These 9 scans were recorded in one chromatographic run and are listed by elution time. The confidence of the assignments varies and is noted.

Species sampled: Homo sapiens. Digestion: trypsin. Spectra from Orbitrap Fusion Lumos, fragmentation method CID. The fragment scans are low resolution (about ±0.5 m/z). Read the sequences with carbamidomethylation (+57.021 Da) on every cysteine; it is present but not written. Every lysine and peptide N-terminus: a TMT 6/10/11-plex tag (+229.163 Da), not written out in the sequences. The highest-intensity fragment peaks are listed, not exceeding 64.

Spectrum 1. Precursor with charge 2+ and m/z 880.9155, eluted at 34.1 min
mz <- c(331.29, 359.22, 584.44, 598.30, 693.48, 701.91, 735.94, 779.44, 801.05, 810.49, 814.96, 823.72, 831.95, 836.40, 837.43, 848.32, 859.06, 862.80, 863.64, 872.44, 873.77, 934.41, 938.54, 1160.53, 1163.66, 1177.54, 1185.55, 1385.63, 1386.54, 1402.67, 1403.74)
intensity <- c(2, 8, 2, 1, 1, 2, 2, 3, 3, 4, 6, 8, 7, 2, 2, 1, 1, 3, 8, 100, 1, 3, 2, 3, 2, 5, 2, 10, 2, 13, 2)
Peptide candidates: unknown

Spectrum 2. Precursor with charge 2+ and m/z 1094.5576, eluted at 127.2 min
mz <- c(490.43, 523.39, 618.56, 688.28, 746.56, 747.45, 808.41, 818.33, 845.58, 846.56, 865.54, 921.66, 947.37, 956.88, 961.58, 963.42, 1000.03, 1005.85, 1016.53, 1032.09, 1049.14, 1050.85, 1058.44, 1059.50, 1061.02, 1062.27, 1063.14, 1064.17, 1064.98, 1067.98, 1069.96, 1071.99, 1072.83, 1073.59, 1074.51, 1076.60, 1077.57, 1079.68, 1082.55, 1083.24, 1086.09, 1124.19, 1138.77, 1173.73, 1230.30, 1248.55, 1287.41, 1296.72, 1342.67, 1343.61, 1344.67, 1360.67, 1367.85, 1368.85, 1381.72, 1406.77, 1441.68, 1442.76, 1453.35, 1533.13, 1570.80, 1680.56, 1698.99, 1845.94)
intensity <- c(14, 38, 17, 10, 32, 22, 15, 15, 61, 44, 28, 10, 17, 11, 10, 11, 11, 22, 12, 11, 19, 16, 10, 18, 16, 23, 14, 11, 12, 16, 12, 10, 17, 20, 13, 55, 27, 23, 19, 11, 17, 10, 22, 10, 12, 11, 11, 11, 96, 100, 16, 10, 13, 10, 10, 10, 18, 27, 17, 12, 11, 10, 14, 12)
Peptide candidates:
- LFQQVPYQFCNVVCR with an M+1 precursor (confidence 0.35)
- LFQQ[Deamidated]VPYQFCNVVCR (confidence 0.20)
Peak assignments for the leading candidate: 1082.55 [y8], 1342.67 [y10 +PY], 1441.68 [y11 +V], 490.43 [b2 +LF], 618.56 [b3 +Q], 746.56 [b4 +Q], 845.58 [b5 +V], 1343.61 [y10 isotope]

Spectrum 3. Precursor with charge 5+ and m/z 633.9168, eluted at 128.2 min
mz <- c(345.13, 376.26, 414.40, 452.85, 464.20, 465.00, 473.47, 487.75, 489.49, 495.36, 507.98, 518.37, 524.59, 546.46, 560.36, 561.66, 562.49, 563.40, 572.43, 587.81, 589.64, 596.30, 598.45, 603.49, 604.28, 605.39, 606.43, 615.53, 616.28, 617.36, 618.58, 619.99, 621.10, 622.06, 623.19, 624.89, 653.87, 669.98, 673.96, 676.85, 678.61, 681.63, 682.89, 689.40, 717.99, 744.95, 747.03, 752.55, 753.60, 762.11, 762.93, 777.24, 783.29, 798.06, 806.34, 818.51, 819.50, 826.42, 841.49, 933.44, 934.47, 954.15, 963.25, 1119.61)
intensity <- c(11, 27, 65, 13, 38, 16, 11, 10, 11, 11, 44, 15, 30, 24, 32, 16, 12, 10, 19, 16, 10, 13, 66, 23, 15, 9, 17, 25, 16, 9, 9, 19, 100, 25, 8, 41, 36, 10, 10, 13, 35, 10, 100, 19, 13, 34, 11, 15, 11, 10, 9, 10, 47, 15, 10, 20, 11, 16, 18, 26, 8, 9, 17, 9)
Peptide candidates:
- WSWEDWSDCLSQDPESPKPK with an M+1 precursor (confidence 0.98)
Backbone bonds with an ion: 12 of 19 | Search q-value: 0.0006 | Protein match: Nuclear cap-binding protein subunit 1 (NCBP1, Q09161) | Location: 428-447 | Protein's organism: Homo sapiens
Peak assignments: 376.26 [y1 +K], 473.47 [y2 +P], 507.98 [y5²⁺ +SPK], 621.10 [y7²⁺ +PE], 678.61 [y8²⁺ +D], 524.59 [y10³⁺ +SQ], 653.87 [y13³⁺ +DCL], 682.89 [y14³⁺ +S], 744.95 [y15³⁺ +W], 783.29 [y16³⁺ +D], 689.40 [b3 +WSW], 818.51 [b4 +E], 933.44 [b5 +D], 798.06 [b10²⁺], 841.49 [b11²⁺ +S], 963.25 [b13²⁺ +QD], 1119.61 [b6 or b16²⁺], 819.50 [b4 isotope], 934.47 [b5 isotope]

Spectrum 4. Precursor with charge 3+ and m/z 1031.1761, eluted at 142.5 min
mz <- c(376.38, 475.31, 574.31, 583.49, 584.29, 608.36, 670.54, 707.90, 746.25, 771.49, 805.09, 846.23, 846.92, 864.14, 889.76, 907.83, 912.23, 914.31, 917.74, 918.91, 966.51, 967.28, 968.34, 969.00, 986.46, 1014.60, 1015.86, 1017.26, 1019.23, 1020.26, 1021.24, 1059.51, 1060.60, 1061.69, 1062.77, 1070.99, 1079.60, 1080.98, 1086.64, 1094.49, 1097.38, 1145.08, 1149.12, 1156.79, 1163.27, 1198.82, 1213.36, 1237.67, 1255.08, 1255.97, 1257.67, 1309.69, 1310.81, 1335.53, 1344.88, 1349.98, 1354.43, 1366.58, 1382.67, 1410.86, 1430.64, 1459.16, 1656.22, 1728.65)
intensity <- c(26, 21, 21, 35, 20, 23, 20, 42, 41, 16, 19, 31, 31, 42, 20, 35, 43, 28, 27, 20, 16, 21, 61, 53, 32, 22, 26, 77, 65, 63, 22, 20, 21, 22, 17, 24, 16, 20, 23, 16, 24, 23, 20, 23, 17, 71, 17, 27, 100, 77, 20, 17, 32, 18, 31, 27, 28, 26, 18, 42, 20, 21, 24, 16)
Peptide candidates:
- VGLFAEMTHFQ[Deamidated]AEEDGGSGMALPTLPR (confidence 0.50)
Peak assignments: 583.49 [y5], 1156.79 [y12], 608.36 [b9²⁺], 846.92 [b13²⁺], 968.34 [b15²⁺ +ED], 1163.27 [b20²⁺], 1198.82 [b21²⁺ +A], 1255.08 [b22²⁺ +L], 1354.43 [b24²⁺ +PT], 1410.86 [b25²⁺ +L], 1459.16 [b26²⁺ +P], 1344.88 [b10-H2O or y25-H2O²⁺]

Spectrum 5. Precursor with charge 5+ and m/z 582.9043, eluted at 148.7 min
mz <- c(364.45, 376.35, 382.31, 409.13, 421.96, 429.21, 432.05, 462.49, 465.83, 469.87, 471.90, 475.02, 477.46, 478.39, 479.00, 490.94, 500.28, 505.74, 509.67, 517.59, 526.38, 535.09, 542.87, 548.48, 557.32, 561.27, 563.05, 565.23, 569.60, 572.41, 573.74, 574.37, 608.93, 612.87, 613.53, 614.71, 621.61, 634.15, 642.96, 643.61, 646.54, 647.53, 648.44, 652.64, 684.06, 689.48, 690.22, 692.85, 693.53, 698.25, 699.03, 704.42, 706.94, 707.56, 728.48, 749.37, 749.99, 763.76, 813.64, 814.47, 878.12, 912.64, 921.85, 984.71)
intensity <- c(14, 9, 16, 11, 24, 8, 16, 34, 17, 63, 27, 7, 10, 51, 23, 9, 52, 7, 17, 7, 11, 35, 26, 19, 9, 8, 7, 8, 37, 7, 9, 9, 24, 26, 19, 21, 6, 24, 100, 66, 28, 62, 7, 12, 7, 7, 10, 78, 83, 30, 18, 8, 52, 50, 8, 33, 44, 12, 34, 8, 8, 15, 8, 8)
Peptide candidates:
- EHFGTFFECLQESLLDLHTK with an M+1 precursor (confidence 0.99)
Backbone bonds with an ion: 12 of 19 | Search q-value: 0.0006 | Protein match: Small subunit processome component 20 homolog (UTP20, O75691) | Location: 287-306 | Protein's organism: Homo sapiens
Peak assignments: 376.35 [y1 +K], 477.46 [y2 +T], 364.45 [y4²⁺ +LH], 421.96 [y5²⁺ +D], 535.09 [y7²⁺ +LL], 706.94 [y10²⁺ +QES], 471.90 [y10³⁺], 763.76 [y11²⁺ +L], 475.02 [b6²⁺], 548.48 [b7²⁺ +F], 612.87 [b8²⁺ +E], 692.85 [b9²⁺ +C], 749.37 [b10²⁺ +L], 813.64 [b11²⁺ +Q], 878.12 [b12²⁺ +E], 921.85 [b13²⁺ +S], 912.64 [b13-H2O²⁺], 478.39 [y6²⁺ or b2-H2O]

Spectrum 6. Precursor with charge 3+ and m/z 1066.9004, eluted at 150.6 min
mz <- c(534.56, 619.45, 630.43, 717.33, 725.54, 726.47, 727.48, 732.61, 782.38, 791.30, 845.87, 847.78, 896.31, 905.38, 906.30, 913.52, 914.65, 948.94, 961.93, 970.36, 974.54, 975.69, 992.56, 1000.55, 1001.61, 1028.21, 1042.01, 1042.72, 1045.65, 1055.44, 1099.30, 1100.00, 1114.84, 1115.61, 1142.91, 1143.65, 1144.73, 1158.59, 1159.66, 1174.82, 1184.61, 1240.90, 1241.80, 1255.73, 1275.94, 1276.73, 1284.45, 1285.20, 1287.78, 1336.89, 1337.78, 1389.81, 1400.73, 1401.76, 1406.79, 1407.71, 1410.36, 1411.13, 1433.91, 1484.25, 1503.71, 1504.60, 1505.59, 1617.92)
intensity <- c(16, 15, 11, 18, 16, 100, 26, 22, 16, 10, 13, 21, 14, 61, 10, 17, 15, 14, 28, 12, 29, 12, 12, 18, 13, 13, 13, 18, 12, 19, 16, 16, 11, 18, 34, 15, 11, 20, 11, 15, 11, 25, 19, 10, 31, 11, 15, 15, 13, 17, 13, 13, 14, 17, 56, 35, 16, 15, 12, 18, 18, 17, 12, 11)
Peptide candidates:
- RPQLDLDILSSLIDLCDSPVSPAEASR with an M+2 precursor (confidence 0.85)
- RPQ[Deamidated]LDLDILSSLIDLCDSPVSPAEASR with an M+1 precursor (confidence 0.05)
Backbone bonds with an ion: 10 of 26 | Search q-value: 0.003 | Protein match: Protein FAM110A (FAM110A, Q9BQ89) | Location: 99-125 | Protein's organism: Homo sapiens
Peak assignments for the leading candidate: 630.43 [y6], 717.33 [y7 +S], 913.52 [y9 +PV], 1000.55 [y10 +S], 1115.61 [y11 +D], 1503.71 [y14 +DLC], 534.56 [b7²⁺], 791.30 [b12²⁺], 847.78 [b13²⁺ +I], 905.38 [b14²⁺ +D], 961.93 [b15²⁺ +L], 1099.30 [b17²⁺ +CD], 1142.91 [b18²⁺ +S], 1240.90 [b20²⁺ +PV], 1284.45 [b21²⁺ +S], 1001.61 [y10 isotope], 1504.60 [y14 isotope]

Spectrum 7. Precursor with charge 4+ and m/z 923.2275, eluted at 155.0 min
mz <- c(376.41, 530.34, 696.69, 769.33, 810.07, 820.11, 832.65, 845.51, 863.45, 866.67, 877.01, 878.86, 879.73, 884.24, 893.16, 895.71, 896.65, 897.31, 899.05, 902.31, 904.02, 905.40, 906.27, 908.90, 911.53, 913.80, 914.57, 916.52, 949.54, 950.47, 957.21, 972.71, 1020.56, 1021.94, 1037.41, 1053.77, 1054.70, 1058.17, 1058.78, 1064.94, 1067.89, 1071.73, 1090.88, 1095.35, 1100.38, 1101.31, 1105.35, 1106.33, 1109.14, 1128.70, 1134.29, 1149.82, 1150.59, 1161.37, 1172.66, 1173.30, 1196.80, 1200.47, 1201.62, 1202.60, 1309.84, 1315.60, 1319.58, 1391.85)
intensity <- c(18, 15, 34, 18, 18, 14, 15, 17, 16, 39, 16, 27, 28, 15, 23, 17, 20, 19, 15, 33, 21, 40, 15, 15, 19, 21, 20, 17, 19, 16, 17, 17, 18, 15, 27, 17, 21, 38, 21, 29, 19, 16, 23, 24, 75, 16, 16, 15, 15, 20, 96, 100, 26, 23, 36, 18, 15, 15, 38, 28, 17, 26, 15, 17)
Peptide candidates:
- EQAASELIGQLYDHITEAVPQLHGEVLLDDR with an M+1 precursor (confidence 0.50)
- EQAASELIGQ[Deamidated]LYDHITEAVPQLHGEVLLDDR (confidence 0.15)
- EQAASELIGQLYDHITEAVPQ[Deamidated]LHGEVLLDDR (confidence 0.10)
Peak assignments for the leading candidate: 916.52 [y8], 1391.85 [y12], 696.69 [y12²⁺], 896.65 [y16²⁺], 1021.94 [y18²⁺ +HI], 845.51 [b6], 1071.73 [b8 +LI], 1128.70 [b9 +G], 893.16 [b14²⁺], 949.54 [b15²⁺ +I], 1064.94 [b17²⁺ +TE], 1100.38 [b18²⁺ +A], 1149.82 [b19²⁺ +V], 1058.17 [b27³⁺], 1134.29 [b29³⁺ +LD], 1172.66 [b30³⁺ +D], 530.34 [a3], 1309.84 [y23²⁺ or b22-H2O²⁺]

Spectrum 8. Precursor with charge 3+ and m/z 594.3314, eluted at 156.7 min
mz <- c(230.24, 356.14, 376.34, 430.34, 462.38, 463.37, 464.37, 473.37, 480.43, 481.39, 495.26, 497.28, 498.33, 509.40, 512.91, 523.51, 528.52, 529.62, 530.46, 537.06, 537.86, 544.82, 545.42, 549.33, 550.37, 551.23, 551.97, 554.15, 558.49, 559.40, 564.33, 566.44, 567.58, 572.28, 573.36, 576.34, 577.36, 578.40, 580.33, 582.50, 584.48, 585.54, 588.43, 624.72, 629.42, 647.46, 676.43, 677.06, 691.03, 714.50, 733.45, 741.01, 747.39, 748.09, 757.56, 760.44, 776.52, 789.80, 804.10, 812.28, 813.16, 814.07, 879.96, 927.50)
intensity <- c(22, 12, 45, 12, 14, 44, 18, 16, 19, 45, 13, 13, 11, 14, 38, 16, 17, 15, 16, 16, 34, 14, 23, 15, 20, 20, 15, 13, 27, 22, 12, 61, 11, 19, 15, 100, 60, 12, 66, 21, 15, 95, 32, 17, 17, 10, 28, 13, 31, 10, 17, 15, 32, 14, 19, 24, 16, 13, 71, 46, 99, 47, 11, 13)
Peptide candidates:
- AEGAAMLELVGSILR with a sodium ion in place of a proton (+21.982 Da); the site is not settled (confidence 0.40)
- LSTSDINSRDSK (confidence 0.20)
Peak assignments for the leading candidate: 545.42 [y5], 757.56 [y7 +LV], 676.43 [y13²⁺], 741.01 [y14²⁺ +E], 430.34 [b2 +AE], 558.49 [b4 +GA], 629.42 [b5 +A], 760.44 [b6 +M], 512.91 [b8²⁺ +LE[Cation:Na]], 647.46 [b11²⁺ +LVG], 691.03 [b12²⁺ +S], 747.39 [b13²⁺ +I], 804.10 [b14²⁺ +L], 588.43 [prec-H2O³⁺]

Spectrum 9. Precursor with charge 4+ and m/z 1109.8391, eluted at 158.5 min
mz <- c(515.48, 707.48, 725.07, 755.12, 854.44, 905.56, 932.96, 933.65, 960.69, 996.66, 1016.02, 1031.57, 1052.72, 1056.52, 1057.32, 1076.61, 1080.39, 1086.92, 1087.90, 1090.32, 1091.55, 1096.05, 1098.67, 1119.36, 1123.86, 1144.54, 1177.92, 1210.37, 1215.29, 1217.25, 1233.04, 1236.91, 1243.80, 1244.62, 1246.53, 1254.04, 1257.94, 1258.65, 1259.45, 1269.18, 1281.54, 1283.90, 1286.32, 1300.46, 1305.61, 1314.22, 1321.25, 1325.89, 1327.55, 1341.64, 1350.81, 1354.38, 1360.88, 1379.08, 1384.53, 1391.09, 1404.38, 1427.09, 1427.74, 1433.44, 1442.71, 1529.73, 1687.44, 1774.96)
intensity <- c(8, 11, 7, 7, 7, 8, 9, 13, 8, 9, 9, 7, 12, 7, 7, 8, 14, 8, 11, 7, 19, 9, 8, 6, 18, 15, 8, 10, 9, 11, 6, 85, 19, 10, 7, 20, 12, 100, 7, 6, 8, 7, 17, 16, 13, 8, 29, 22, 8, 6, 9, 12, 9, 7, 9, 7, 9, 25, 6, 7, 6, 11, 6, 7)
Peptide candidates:
- NMADLMWSTVKEPLDTTLCFDKESLDLAFK with an M+1 precursor (confidence 0.90)
Backbone bonds with an ion: 11 of 29 | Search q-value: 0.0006 | Protein match: Ubiquitin carboxyl-terminal hydrolase 34 (USP34, Q70CQ2) | Location: 291-320 | Protein's organism: Homo sapiens
Peak assignments: 707.48 [y4], 755.12 [y9²⁺], 1123.86 [y15²⁺], 1286.32 [y18²⁺ +PLD], 1350.81 [y19²⁺ +E], 1529.73 [y20²⁺ +K], 1177.92 [y24³⁺], 1321.25 [y28³⁺], 905.56 [b6], 1091.55 [b7 +W], 932.96 [b12²⁺], 1243.80 [b26³⁺], 1281.54 [b27³⁺ +L], 1354.38 [b29³⁺ +AF], 1096.05 [b15²⁺ or b22³⁺]